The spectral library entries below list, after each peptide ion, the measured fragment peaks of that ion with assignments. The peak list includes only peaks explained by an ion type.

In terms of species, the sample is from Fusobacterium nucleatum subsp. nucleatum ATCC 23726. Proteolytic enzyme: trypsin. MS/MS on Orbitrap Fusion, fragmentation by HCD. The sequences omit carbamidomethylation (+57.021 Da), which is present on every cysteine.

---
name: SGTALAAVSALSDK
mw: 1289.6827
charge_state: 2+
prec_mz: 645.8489
msms:
  - [129.102, 8, "y1-H2O"]
  - [145.061, 6, "b2"]
  - [147.113, 9, "y1"]
  - [157.133, 8, "internal AL-CO"]
  - [159.076, 4, "internal GT"]
  - [173.092, 8, "internal TA"]
  - [185.128, 12, "internal AL"]
  - [218.114, 6, "a3"]
  - [228.098, 49, "b3-H2O"]
  - [240.134, 5, "internal AVS-H2O"]
  - [246.109, 32, "b3"]
  - [256.166, 7, "internal ALA"]
  - [258.146, 6, "internal AVS"]
  - [262.141, 11, "y2"]
  - [289.151, 4, "a4"]
  - [299.136, 63, "b4-H2O"]
  - [317.147, 27, "b4"]
  - [329.183, 8, "internal AAVS"]
  - [349.173, 39, "y3"]
  - [402.236, 11, "a5"]
  - [412.221, 19, "b5-H2O"]
  - [430.232, 11, "b5"]
  - [462.258, 23, "y4"]
  - [483.260, 15, "b6-H2O"]
  - [501.270, 7, "b6"]
  - [533.296, 21, "y5"]
  - [554.295, 7, "b7-H2O"]
  - [572.309, 4, "b7"]
  - [620.327, 49, "y6"]
  - [719.395, 37, "y7"]
  - [790.432, 64, "y8"]
  - [843.457, 5, "y9-H2O"]
  - [861.471, 100, "y9"]
  - [974.554, 40, "y10"]
  - [1045.590, 13, "y11"]
Confidence in the match: 99%

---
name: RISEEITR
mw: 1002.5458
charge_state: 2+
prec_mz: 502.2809
msms:
  - [112.087, 11, "imm(R-NH3)"]
  - [157.109, 13, "y1-H2O"]
  - [158.093, 13, "y1-NH3"]
  - [175.119, 54, "y1"]
  - [215.140, 20, "internal IT"]
  - [225.125, 3, "internal EI-H2O"]
  - [243.135, 33, "internal EI"]
  - [259.141, 22, "y2-NH3"]
  - [276.164, 8, "y2"]
  - [389.251, 17, "y3"]
  - [458.269, 5, "a4"]
  - [469.244, 4, "b4-NH3"]
  - [486.267, 14, "b4"]
  - [493.274, 15, "precursor-H2O²⁺"]
  - [493.768, 100, "precursor-NH3²⁺"]
  - [518.291, 11, "y4"]
  - [587.317, 9, "a5"]
  - [598.284, 12, "b5-NH3"]
  - [615.310, 52, "b5"]
  - [647.341, 4, "y5"]
  - [711.362, 5, "b6-NH3"]
  - [728.393, 23, "b6"]
  - [734.366, 34, "y6"]
  - [801.447, 13, "a7"]
  - [811.424, 6, "b7-H2O"]
  - [829.438, 16, "b7"]
  - [847.448, 33, "y7"]
Confidence in the match: 99%